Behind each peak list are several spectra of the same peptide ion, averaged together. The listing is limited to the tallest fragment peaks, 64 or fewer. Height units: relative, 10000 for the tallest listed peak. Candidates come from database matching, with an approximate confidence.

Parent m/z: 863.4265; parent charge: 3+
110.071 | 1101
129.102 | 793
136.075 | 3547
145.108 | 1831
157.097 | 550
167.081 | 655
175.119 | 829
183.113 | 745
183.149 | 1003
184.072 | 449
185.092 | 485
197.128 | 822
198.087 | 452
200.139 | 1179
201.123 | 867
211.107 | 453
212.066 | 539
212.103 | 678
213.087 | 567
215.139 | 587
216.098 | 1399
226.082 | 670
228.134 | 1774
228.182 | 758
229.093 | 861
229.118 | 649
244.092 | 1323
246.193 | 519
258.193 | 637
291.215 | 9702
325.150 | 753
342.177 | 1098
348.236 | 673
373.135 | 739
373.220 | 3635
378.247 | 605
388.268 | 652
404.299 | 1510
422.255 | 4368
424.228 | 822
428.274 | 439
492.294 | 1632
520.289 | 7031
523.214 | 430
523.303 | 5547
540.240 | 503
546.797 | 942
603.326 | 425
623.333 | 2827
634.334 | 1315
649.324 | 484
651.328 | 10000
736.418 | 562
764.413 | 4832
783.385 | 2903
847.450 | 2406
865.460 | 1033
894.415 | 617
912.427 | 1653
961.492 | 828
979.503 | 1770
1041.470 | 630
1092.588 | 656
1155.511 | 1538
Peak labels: 291.215 y1 +K[iTRAQ4plex], 422.255 y2 +M, 523.303 y3 +T, 783.385 y5 +ME, 912.427 y6 +E, 1041.470 y7 +E, 1155.511 y8 +N, 258.193 b1 +[iTRAQ4plex]-L, 373.220 b2 +D, 520.289 b3 +F, 651.328 b4 +M, 764.413 b5 +I, 865.460 b6 +T, 979.503 b7 +N, 1092.588 b8 +L, 634.334 y4-H2O, 894.415 y6-H2O, 847.450 b6-H2O, 961.492 b7-H2O, 492.294 a3, 623.333 a4, 736.418 a5, 197.128 internal IT-H2O, 198.087 internal TN-H2O, 200.139 internal NL-CO, 215.139 internal IT, 216.098 internal TN, 226.082 internal NE-H2O, 228.134 internal NL, 229.093 internal NN, 244.092 internal NE, 342.177 internal NLN, 373.135 internal NEE, 145.108 cleaved tag
Sequence: [iTRAQ4plex]-LDFMITNLNNINEEMETMK[iTRAQ4plex]
Estimated confidence: very high
Modified residues: an iTRAQ 4-plex tag on the N-terminus and an iTRAQ 4-plex tag on K19
Bond coverage: 15 of 18
Order taken from the database: N9-I11, M15-E16

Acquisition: The sample material stems from Plasmodium falciparum. Fragmentation type: HCD.